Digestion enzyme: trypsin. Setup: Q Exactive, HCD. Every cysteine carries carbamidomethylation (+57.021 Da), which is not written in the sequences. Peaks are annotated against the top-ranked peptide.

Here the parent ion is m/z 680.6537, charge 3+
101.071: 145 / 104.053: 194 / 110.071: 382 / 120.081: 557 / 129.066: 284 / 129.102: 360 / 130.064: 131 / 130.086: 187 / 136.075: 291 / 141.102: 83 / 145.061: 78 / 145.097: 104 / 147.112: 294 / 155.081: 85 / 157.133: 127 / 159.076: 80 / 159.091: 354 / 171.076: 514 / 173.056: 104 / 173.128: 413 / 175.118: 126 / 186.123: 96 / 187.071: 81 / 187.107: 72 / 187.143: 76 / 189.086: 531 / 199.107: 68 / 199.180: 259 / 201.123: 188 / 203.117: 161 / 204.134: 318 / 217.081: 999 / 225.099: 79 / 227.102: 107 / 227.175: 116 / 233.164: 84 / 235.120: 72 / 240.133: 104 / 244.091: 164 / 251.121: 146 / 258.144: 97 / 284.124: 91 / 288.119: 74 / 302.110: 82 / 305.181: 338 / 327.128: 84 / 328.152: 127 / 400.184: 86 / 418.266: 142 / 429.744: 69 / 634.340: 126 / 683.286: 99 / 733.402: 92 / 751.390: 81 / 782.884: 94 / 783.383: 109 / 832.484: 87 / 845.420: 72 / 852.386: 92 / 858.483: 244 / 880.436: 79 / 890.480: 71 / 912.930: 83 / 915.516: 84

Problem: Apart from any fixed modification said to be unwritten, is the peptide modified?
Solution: Yes. Modification entry: oxidation on M11.

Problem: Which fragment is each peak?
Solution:
y(1): 147.112
y(2): 204.134
y(3): 305.181
y(4): 418.266
y(6): 634.340
y(7): 733.402
y(8): 832.484
y(14)(2+): 782.884
b(2): 217.081
b(3): 288.119
y(1)-H2O: 129.102
y(1)-NH3: 130.086
y(2)-H2O: 186.123
y(2)-NH3: 187.107
y(4)-NH3(2+): 201.123
y(5)-H2O(2+): 258.144
y(9)-CH4SO: 915.516
b(4)-H2O: 327.128
a(2): 189.086
internal-AG-CO: 101.071
internal-AG: 129.066
internal-TG: 159.076
internal-DA: 187.071
internal-SH: 225.099
internal-DAG: 244.091
Imm-M: 104.053
Imm-H: 110.071
Imm-F: 120.081
y(14)(2+)+i: 783.383

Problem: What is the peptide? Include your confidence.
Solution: TDAGMFDVSHM(+15.99)VVTDITGK [95%]; or TDAGM(+15.99)FDVSHMVVTDITGK [5%]